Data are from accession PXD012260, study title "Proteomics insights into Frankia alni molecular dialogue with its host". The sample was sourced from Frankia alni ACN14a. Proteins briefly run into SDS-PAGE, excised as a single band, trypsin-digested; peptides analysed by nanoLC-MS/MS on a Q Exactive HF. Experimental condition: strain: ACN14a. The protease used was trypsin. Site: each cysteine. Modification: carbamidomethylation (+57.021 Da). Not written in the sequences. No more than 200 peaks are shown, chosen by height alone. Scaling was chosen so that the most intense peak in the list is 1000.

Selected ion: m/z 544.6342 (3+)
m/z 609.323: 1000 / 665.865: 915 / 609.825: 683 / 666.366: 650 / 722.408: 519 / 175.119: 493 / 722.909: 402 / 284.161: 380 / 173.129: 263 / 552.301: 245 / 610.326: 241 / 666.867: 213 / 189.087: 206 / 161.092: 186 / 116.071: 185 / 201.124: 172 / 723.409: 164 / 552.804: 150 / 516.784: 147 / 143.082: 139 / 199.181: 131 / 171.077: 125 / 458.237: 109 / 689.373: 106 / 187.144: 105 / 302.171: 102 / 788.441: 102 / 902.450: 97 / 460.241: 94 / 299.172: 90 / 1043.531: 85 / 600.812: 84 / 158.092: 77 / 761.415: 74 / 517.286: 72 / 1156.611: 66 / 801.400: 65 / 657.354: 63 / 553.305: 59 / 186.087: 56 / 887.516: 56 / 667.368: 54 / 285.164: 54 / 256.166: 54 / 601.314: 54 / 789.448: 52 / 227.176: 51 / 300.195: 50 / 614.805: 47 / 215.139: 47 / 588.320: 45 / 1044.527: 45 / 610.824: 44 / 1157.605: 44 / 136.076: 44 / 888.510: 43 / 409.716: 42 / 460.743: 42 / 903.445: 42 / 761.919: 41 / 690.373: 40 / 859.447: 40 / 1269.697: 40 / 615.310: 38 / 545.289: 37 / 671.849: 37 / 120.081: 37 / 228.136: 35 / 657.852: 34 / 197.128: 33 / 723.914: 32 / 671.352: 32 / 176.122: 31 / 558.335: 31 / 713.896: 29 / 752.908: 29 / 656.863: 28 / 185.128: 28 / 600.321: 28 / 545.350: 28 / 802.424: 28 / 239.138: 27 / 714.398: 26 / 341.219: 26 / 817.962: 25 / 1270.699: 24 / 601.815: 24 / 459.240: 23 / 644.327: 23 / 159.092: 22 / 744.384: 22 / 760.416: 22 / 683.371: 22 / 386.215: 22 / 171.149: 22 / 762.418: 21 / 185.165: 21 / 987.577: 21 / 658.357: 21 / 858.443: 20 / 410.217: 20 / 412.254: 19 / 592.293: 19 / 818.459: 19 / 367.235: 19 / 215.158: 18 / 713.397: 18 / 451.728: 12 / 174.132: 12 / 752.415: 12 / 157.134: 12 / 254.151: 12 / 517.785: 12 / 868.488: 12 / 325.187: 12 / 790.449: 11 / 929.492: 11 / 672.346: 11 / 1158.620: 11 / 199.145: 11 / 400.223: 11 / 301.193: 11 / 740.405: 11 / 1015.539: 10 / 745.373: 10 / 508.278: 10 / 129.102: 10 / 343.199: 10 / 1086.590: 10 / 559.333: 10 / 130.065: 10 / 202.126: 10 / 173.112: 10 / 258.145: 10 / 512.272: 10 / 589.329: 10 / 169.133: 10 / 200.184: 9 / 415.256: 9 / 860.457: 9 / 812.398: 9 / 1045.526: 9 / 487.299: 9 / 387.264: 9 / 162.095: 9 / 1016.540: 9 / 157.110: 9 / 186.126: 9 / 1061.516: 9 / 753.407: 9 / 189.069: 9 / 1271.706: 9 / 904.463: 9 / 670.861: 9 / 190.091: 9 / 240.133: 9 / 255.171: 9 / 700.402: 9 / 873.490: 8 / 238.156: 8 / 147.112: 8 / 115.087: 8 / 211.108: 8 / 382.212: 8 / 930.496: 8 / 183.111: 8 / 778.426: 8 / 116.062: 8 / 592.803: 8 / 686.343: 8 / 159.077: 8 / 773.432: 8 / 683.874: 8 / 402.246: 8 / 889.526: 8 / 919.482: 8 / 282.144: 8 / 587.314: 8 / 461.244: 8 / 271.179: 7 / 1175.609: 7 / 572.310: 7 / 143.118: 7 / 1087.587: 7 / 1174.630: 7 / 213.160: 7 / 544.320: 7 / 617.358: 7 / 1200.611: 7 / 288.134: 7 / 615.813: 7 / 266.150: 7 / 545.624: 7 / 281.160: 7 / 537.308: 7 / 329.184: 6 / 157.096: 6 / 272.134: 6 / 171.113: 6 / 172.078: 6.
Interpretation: STLLNALTGFRPADR (99%)
Modifications: none
Formula: C71H118N22O22
Monoisotopic mass: 1630.8791 Da
Explained intensity: 74%
Source protein: ABC transporter ATP-binding protein putative membrane protein (FRAAL1896, Q0RPI5)
Protein positions: 339-353
Precursor neutral mass: 1630.881 Da
Interpreted peaks:
609.323 y11++
665.865 y12++
609.825 y11++ iso1
666.366 y12++ iso1
722.408 y13++
175.119 y1
722.909 y13++ iso1
284.161 b3-H2O
552.301 y10++
610.326 y11++ iso2
666.867 y12++ iso2
189.087 b2
161.092 a2
723.409 y13++ iso2
552.804 y10++ iso1
516.784 y9++
199.181 int. LL-CO
171.077 b2-H2O
458.237 y4
187.144 int. TL-CO
302.171 b3
902.450 y8-NH3
460.241 y8++
299.172 int. LNA
600.812 y11-NH3++
158.092 y1-NH3
517.286 y9++ iso1
801.400 y7-NH3
657.354 y12-NH3++
553.305 y10++ iso2
186.087 int. NA
667.368 y12++ iso3
285.164 b3-H2O iso1
601.314 y11-NH3++ iso1
227.176 int. LL
215.139 int. TL
610.824 y11++ iso3
409.716 y7++
460.743 y8++ iso1
903.445 y8-NH3 iso1
120.081 Imm-F
228.136 int. LN
657.852 y12-NH3++ iso1
197.128 int. TL-H2O
723.914 y13++ iso3
176.122 y1 iso1
713.896 y13-NH3++
656.863 y12-H2O++
185.128 int. AL
600.321 y11-H2O++
714.398 y13-NH3++ iso1
341.219 int. LLN
601.815 y11-NH3++ iso2
459.240 y4 iso1
744.384 y6-NH3
658.357 y12-NH3++ iso2
410.217 y7++ iso1
412.254 int. LLNA
713.397 y13-H2O++
451.728 y8-NH3++
157.134 int. AL-CO
517.785 y9++ iso2
1015.539 y9-NH3
343.199 int. ALTG
512.272 b5-NH3
200.184 int. LL-CO iso1
415.256 b4
387.264 a4
162.095 a2 iso1
1016.540 y9-NH3 iso1
157.110 y1-H2O
190.091 b2 iso1
159.077 int. TG
919.482 y8
461.244 y8++ iso2
1200.611 y11-NH3
272.134 y2-H2O
172.078 b2-H2O iso1